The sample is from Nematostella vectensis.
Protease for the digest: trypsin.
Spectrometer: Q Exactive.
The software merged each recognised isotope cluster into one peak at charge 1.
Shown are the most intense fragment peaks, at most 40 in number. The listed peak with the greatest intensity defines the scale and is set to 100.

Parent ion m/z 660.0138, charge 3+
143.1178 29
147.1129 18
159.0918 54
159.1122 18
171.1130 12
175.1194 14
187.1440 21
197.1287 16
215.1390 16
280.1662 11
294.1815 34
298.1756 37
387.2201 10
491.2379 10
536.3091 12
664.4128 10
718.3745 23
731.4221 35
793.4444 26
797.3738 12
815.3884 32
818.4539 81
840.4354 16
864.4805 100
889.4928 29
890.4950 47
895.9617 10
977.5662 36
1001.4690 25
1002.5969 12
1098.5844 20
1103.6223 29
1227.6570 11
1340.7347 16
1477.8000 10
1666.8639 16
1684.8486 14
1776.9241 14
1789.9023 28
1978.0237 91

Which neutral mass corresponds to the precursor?
1977.020 Da, the result of (m/z minus 1.00728) times 3.

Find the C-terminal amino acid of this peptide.
It is lysine (K).

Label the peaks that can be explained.
* 864.48 = y7
* 1978.02 = precursor
* 159.09 = Imm-W
* 977.57 = y8
* 294.18 = y2
* 815.39 = b8
* 143.12 = a2
* 1789.90 = y15-H2O
* 793.44 = y6
* 1001.47 = b9
* 147.11 = y1
* 840.44 = y14++
* 1684.85 = b15
* 797.37 = b8-H2O
* 171.11 = b2
* 536.31 = y4

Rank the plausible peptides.
GLQDKDASWLAEKLEFK
How sure: 99%

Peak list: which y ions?
y1, y2, y4, y6, y7, y8 and y14.